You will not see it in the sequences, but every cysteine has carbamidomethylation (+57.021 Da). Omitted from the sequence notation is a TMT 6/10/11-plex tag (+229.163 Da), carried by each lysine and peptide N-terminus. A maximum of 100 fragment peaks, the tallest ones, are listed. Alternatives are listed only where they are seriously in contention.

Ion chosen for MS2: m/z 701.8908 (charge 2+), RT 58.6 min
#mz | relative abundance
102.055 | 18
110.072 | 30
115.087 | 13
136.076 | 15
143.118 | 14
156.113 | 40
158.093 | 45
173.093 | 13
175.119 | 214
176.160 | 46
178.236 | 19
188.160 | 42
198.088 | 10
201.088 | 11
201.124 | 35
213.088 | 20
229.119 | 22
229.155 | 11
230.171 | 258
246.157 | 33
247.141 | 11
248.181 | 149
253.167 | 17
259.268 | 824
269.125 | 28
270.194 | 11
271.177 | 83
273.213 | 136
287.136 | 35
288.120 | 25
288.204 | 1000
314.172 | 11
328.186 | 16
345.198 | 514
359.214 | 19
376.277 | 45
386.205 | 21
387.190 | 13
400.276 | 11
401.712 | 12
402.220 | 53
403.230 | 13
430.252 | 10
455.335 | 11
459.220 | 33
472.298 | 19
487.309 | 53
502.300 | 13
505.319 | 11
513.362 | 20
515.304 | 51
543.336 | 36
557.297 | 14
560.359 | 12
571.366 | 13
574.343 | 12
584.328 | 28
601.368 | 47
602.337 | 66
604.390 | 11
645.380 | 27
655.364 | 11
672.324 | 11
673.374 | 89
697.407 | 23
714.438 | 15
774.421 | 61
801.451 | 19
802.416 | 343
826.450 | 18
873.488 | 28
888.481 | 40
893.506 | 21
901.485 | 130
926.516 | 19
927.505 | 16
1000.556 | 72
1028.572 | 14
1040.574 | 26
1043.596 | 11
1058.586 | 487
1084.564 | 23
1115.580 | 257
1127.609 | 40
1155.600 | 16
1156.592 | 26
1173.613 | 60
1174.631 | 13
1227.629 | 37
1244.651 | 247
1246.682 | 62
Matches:
  DGISAEVVDLR 99%
Modified residues: only the fixed ones
Molecular formula: C57[13C]4H104N15[15N]O21
Precursor mass error: +0.3 ppm
Share of listed intensity explained: 63%
Backbone bonds with an ion: 10 of 10
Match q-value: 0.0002
Order not shown by the fragments: none
Ions assigned:
- 102.055: imm E
- 158.093: y1-NH3
- 173.093: internal-AE-CO
- 175.119: y1
- 201.088: internal-AE
- 201.124: internal-IS
- 229.119: internal-EV
- 230.171: tag ion
- 270.194: y2-H2O
- 271.177: y2-NH3
- 288.120: internal-SAE
- 288.204: y2
- 314.172: internal-VVD
- 328.186: internal-EVV
- 345.198: b1
- 386.205: y3-NH3
- 387.190: internal-SAEV
- 402.220: b2
- 403.230: y3
- 487.309: a3
- 502.300: y4
- 515.304: b3
- 574.343: a4
- 584.328: b4-H2O
- 601.368: y5
- 602.337: b4
- 645.380: a5
- 655.364: b5-H2O
- 673.374: b5
- 774.421: a6
- 801.451: y7
- 802.416: b6
- 873.488: a7
- 888.481: y8
- 901.485: b7
- 1000.556: b8
- 1040.574: y10-H2O
- 1058.586: y10
- 1115.580: b9

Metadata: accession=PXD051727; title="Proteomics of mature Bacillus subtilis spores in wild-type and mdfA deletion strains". organism=Bacillus subtilis PY79. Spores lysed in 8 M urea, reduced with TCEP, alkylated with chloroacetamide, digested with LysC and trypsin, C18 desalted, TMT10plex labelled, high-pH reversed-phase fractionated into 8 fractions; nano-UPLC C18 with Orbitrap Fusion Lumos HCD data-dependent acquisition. Peptides were generated by digestion with trypsin.